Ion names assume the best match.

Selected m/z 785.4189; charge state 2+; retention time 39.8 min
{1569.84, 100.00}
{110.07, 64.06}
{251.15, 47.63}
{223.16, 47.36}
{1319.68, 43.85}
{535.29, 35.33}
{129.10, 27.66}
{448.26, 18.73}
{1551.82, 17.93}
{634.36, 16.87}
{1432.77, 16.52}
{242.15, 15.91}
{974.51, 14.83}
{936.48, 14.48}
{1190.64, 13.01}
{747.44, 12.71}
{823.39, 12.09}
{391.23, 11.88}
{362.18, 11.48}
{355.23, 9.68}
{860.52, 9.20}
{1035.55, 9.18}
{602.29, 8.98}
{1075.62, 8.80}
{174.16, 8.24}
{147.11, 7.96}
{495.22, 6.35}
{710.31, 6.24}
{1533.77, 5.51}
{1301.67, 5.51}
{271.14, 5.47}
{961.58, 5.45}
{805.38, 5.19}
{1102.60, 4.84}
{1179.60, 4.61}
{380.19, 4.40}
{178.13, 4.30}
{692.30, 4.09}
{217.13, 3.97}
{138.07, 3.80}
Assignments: 147.11 y1 +K, 391.23 y3 +PF, 448.26 y4 +G, 535.29 y5 +S, 634.36 y6 +V, 747.44 y7 +L, 860.52 y8 +L, 961.58 y9 +T, 1075.62 y10 +N, 1190.64 y11 +D, 1319.68 y12 +E, 1432.77 y13 +L, 251.15 b2 +HL, 380.19 b3 +E, 495.22 b4 +D, 710.31 b6 +NT, 823.39 b7 +L, 936.48 b8 +L, 1035.55 b9 +V, 1179.60 b11 +SG, 129.10 y1-H2O, 1301.67 y12-H2O, 362.18 b3-H2O, 692.30 b6-H2O, 805.38 b7-H2O, 223.16 a2, 1569.84 p, 110.07 immonium H
First choice: HLEDNTLLVSGPFK (prob. 0.99)
Formula: C71H112N18O22; Theoretical neutral mass: 1568.8199 Da; Mass error: +2.2 ppm; Matched intensity: 85%; Backbone bonds with an ion: 12 of 13; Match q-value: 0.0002; Precursor neutral mass: 1568.823 Da; Order not shown by the fragments: P12-F13

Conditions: The proteins underwent trypsin digestion.